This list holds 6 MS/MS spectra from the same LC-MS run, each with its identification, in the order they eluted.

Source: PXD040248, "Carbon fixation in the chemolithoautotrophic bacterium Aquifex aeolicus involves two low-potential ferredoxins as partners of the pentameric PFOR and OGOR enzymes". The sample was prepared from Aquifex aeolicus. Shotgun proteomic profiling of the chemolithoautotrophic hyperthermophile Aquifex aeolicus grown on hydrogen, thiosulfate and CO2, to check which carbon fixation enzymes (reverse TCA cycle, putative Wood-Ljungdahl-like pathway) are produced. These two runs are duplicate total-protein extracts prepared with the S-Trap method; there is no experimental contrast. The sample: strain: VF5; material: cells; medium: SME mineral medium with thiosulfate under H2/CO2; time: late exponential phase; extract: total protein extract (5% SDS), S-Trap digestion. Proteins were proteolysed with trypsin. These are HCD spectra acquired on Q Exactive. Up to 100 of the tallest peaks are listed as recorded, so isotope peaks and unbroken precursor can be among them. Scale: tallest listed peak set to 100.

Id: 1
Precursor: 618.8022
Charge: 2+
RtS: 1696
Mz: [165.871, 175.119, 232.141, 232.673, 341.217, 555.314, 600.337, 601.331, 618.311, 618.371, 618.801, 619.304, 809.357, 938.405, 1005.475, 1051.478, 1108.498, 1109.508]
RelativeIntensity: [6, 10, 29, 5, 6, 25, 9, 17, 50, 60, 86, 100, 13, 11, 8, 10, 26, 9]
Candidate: KGIENANYN[+0.9840]GR (0.98)
Modified residues: deamidation on N9 | Mass error: +0.3 ppm | Order not fixed by the main ion series: N5-N9
Labelled peaks: 175.119 = y1 | 232.141 = y2 | 618.801 = precursor++ | 619.304 = precursor++ isotope | 809.357 = y7 | 938.405 = y8 | 1005.475 = b9 | 1051.478 = y9 | 1108.498 = y10 | 1109.508 = y10 isotope

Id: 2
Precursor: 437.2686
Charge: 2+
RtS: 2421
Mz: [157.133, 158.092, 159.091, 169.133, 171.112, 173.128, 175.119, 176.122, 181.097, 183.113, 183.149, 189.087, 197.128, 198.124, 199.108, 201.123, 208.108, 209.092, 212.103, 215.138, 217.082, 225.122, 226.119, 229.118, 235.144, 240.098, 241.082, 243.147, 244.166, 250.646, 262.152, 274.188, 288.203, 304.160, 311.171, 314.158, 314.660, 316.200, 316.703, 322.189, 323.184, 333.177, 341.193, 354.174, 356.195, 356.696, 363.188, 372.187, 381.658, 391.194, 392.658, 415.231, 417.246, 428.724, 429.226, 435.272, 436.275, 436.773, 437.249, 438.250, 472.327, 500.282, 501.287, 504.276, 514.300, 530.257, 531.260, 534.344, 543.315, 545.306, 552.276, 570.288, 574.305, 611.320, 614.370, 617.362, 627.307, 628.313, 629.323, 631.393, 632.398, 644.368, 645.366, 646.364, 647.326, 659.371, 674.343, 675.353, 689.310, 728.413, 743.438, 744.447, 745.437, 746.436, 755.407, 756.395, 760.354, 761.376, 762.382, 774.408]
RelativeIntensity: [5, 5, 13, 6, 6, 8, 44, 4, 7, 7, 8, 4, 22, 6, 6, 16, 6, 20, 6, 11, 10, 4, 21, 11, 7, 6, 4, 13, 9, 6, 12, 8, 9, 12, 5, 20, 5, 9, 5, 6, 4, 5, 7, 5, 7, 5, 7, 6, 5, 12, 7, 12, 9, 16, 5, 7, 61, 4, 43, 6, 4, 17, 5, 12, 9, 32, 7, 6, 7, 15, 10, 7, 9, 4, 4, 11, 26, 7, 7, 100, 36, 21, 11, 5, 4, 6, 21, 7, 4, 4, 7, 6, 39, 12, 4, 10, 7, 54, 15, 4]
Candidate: KNPVIFR (0.99)
Modified residues: none | Mass error: -0.7 ppm | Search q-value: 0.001 | Cleavage: one end was not made by the enzyme | Order not fixed by the main ion series: none
Labelled peaks: 158.092 = y1-NH3 | 175.119 = y1 | 176.122 = y1 isotope | 226.119 = b2-NH3 | 243.147 = b2 | 311.171 = int NPV | 316.200 = y5++ | 316.703 = y5++ isotope | 322.189 = y2 | 435.272 = y3 | 534.344 = y4 | 614.370 = y5-NH3 | 631.393 = y5 | 632.398 = y5 isotope | 728.413 = y6-NH3 | 745.437 = y6 | 746.436 = y6 isotope

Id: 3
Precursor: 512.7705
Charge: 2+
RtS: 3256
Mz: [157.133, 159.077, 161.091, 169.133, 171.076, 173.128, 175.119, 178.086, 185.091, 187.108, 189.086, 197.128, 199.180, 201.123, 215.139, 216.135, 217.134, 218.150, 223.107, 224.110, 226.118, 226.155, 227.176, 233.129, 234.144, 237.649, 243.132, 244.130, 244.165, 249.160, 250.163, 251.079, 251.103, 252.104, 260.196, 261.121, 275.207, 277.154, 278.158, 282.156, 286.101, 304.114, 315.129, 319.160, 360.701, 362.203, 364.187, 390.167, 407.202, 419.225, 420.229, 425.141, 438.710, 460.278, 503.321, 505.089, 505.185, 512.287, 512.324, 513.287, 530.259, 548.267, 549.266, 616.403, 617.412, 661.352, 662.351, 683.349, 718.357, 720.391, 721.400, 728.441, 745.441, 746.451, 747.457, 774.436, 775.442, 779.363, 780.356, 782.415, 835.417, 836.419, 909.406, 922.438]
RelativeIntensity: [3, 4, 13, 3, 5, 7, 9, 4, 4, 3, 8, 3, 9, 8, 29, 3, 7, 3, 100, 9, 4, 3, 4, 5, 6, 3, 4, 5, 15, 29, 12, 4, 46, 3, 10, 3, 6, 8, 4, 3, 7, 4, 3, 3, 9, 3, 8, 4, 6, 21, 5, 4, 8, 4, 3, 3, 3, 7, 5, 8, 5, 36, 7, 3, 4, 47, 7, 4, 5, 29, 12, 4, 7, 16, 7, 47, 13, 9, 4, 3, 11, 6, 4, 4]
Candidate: SYLIEGGASK (0.99)
Modified residues: none | Mass error: +2.7 ppm | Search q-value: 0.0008 | Cleavage: one end was not made by the enzyme | Order not fixed by the main ion series: S1-Y2, G7-A8, S9-K10
Labelled peaks: 159.077 = int AS | 199.180 = int LI-CO | 215.139 = int IE-CO | 216.135 = y2-H2O | 223.107 = a2 | 224.110 = a2 isotope | 227.176 = int LI | 234.144 = y2 | 243.132 = int IE | 249.160 = int YL-CO | 250.163 = int YL-CO isotope | 251.103 = b2 | 252.104 = b2 isotope | 277.154 = int YL | 315.129 = int EGGA | 362.203 = y4 | 364.187 = b3 | 419.225 = y5 | 420.229 = y5 isotope | 530.259 = y6-H2O | 548.267 = y6 | 549.266 = y6 isotope | 661.352 = y7 | 662.351 = y7 isotope | 774.436 = y8 | 775.442 = y8 isotope

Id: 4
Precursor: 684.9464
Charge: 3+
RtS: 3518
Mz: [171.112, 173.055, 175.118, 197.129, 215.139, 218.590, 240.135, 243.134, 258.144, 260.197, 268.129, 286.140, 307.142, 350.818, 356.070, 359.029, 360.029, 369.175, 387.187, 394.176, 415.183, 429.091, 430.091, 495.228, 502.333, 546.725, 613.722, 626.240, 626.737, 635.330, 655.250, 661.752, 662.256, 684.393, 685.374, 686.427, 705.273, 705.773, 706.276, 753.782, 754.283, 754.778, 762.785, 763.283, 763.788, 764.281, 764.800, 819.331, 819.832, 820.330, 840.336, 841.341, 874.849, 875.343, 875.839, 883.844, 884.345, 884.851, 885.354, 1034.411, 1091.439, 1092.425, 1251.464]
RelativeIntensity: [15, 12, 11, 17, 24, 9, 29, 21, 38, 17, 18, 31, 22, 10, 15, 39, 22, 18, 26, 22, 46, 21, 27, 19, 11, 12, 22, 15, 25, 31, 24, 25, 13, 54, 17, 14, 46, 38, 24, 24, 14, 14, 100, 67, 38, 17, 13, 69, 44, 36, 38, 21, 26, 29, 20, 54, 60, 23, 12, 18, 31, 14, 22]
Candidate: N[+0.9840]GIEIDSAC[+57.0215]GGHGQC[+57.0215]TSC[+57.0215]K with an M+1 precursor (0.90)
Modified residues: deamidation on N1, carbamidomethylation on C9, carbamidomethylation on C15 and carbamidomethylation on C18 | Order not fixed by the main ion series: N1-G2, G11-H12, G13-Q14, C18-K19
Labelled peaks: 171.112 = int GI | 173.055 = b2 | 215.139 = int IE-CO | 243.134 = int IE | 258.144 = a3 | 268.129 = b3-H2O | 286.140 = b3 | 307.142 = y2 | 387.187 = a4 | 394.176 = y3 | 415.183 = b4 | 495.228 = y4 | 626.240 = y11++ | 626.737 = b13-NH3++ | 655.250 = y5 | 661.752 = y12++ | 662.256 = y12++ isotope | 705.273 = y13++ | 705.773 = y13++ isotope | 706.276 = y13++ 2nd isotope | 753.782 = y14-H2O++ | 754.283 = y14-H2O++ isotope | 754.778 = y14-H2O++ 2nd isotope | 762.785 = y14++ | 763.283 = y14++ isotope | 763.788 = y14++ 2nd isotope | 819.331 = y15++ | 819.832 = y15++ isotope | 820.330 = y15++ 2nd isotope | 840.336 = y7 | 841.341 = y7 isotope | 874.849 = y16-H2O++ | 883.844 = y16++ | 884.345 = y16++ isotope | 884.851 = y16++ 2nd isotope | 885.354 = y16++ 3rd isotope | 1034.411 = y9 | 1091.439 = y10 | 1251.464 = y11

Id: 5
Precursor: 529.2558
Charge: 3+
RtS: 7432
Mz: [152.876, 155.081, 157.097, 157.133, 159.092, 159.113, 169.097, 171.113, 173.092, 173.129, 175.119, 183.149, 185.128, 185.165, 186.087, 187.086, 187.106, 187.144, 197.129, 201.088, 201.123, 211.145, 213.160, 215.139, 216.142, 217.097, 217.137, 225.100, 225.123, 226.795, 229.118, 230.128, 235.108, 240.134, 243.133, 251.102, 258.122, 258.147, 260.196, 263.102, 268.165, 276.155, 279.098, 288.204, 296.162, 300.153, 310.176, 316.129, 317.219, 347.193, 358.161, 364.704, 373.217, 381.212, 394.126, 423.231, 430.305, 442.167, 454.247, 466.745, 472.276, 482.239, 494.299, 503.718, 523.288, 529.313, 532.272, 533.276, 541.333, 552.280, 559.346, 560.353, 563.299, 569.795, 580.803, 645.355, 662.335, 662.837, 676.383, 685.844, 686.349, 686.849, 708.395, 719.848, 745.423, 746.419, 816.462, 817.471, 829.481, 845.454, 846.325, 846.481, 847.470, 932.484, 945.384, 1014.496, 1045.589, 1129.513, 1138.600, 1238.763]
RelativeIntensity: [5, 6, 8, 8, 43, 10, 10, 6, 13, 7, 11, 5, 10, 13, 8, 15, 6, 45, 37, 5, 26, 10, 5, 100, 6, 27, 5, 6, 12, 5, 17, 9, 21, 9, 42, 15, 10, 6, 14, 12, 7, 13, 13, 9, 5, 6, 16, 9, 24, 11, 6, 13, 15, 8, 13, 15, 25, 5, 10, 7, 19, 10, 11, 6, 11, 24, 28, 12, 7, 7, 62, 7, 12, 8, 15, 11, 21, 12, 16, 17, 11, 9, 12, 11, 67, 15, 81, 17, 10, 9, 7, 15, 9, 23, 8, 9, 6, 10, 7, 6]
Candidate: FDYDLSHDVLAYK (0.90)
Modified residues: none | Mass error: -0.3 ppm | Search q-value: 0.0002 | Cleavage: one end was not made by the enzyme | Order not fixed by the main ion series: D8-V9, Y12-K13
Labelled peaks: 235.108 = a2 | 263.102 = b2 | 310.176 = y2 | 381.212 = y3 | 423.231 = y7++ | 466.745 = y8++ | 494.299 = y4 | 523.288 = y9++ | 580.803 = y10++ | 662.335 = y11++ | 662.837 = y11++ isotope | 708.395 = y6 | 719.848 = y12++ | 845.454 = y7 | 932.484 = y8

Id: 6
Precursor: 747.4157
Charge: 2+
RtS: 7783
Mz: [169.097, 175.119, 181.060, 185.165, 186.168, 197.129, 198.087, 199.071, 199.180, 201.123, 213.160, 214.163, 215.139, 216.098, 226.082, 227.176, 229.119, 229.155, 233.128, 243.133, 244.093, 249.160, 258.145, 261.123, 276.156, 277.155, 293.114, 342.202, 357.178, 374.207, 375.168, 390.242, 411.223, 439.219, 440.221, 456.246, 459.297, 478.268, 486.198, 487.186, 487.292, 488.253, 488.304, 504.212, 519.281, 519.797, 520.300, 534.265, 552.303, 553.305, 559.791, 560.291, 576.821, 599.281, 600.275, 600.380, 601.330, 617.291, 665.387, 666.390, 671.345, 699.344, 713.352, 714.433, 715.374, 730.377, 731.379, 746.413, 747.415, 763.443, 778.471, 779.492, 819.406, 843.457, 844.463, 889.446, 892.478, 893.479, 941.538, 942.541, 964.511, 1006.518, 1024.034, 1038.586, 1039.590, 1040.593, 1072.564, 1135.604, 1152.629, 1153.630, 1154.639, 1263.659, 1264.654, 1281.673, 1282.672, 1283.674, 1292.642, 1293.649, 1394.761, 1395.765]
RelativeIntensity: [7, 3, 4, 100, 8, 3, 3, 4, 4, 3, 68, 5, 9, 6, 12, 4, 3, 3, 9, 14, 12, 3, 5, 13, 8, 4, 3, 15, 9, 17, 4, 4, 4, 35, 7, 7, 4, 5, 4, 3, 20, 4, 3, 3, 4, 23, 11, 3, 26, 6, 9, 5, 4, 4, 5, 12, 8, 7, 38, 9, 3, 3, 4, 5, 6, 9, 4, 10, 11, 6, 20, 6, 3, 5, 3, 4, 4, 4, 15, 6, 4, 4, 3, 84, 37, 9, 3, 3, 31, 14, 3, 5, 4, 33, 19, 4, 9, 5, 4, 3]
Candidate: VLENPYILIYEK (0.99)
Modified residues: none | Mass error: -0.6 ppm | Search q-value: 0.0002 | Cleavage: one end was not made by the enzyme | Order not fixed by the main ion series: E11-K12
Labelled peaks: 185.165 = a2 | 186.168 = a2 isotope | 199.180 = int IL-CO | 213.160 = b2 | 214.163 = b2 isotope | 215.139 = int LE-CO | 216.098 = int EN-CO | 226.082 = int EN-H2O | 227.176 = int IL | 233.128 = int PY-CO | 243.133 = int LE | 244.093 = int EN | 249.160 = int YI-CO | 258.145 = y2-H2O | 261.123 = int PY | 276.156 = y2 | 277.155 = int YI | 293.114 = int YE | 342.202 = b3 | 357.178 = int LEN | 374.207 = int PYI | 375.168 = int NPY | 390.242 = int YIL | 439.219 = y3 | 440.221 = y3 isotope | 456.246 = b4 | 487.292 = int PYIL | 488.253 = int NPYI | 504.212 = int ENPY | 519.281 = int LIYE | 519.797 = y8++ | 520.300 = y8++ isotope | 552.303 = y4 | 553.305 = y4 isotope | 576.821 = y9++ | 600.380 = int PYILI | 665.387 = y5 | 666.390 = y5 isotope | 747.415 = precursor++ | 763.443 = int PYILIY | 778.471 = y6 | 941.538 = y7 | 942.541 = y7 isotope | 1038.586 = y8 | 1039.590 = y8 isotope | 1040.593 = y8 2nd isotope | 1135.604 = y9-NH3 | 1152.629 = y9 | 1153.630 = y9 isotope | 1154.639 = y9 2nd isotope | 1263.659 = y10-H2O | 1264.654 = y10-H2O isotope | 1281.673 = y10 | 1282.672 = y10 isotope | 1283.674 = y10 2nd isotope | 1394.761 = y11 | 1395.765 = y11 isotope